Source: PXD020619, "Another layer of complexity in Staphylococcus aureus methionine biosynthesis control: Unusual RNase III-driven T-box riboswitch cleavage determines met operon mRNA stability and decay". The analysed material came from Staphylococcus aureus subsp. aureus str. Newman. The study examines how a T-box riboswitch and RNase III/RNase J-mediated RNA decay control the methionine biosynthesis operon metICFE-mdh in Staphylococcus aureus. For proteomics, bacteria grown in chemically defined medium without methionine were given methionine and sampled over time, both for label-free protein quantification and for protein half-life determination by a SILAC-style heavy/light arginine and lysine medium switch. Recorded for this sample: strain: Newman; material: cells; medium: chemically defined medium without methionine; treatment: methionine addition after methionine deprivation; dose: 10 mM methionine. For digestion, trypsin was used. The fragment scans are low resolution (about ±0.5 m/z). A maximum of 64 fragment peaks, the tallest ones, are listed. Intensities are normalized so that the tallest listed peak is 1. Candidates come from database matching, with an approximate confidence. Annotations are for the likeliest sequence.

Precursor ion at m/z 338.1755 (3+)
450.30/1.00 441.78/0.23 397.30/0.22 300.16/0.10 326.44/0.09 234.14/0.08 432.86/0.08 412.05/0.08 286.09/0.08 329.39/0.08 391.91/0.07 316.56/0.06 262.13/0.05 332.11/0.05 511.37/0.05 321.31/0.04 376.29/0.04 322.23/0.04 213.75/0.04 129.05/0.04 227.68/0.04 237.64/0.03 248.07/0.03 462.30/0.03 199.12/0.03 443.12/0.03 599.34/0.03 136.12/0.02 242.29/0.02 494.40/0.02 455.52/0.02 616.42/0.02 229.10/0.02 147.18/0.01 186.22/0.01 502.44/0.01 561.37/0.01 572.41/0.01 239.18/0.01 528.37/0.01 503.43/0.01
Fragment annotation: y_2 = 234.14 | y_3 = 397.30 | y_4 = 511.37 | y_7^2 = 450.30 | b_2 = 242.29 | b_5 = 616.42 | Y immonium = 136.12
Candidates: {"IKEMNYSK": "99%"}
Mods: none
Elemental formula: C44H73N11O14S
Calculated monoisotopic mass: 1011.5059 Da
Error: -1.2 ppm
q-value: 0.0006
Measured neutral mass: 1011.505 Da
Residues whose order the peaks leave open: E3-M4, S7-K8